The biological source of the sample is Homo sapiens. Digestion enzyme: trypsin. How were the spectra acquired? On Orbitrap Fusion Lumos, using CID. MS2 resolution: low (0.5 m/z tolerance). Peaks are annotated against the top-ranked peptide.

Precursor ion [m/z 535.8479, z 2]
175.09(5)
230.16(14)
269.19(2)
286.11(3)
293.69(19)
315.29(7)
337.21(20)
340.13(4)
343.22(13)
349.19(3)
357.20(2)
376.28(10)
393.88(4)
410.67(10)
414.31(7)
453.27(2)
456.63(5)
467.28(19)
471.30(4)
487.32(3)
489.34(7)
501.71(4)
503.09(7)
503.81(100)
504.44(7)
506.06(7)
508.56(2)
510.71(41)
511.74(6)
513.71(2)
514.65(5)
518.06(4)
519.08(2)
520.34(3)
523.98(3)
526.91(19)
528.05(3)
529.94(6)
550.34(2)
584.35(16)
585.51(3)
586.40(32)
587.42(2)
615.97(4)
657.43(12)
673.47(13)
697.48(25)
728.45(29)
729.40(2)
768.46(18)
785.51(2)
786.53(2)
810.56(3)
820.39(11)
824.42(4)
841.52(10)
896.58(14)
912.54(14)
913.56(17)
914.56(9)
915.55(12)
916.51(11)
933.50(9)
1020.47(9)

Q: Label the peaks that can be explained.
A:
m/z 728.45: y7
m/z 697.48: b5
m/z 526.91: parent-18^2
m/z 768.46: b6
m/z 584.35: b4
m/z 896.58: b7
m/z 343.22: b1
m/z 657.43: y6
m/z 414.31: b2
m/z 315.29: a1
m/z 175.09: y1
m/z 471.30: b3
m/z 487.32: y4
m/z 286.11: y2-17
m/z 585.51: b4 13C
m/z 729.40: y7 13C
m/z 453.27: b3-18
m/z 357.20: y3-17

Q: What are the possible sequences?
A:
#1 [+229.1629]-LAGLLAQR (99%)

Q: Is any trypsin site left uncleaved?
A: Zero.

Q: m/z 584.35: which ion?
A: That peak, m/z 584.35, is b4: the first 4 residues (LAGL), charge 1+.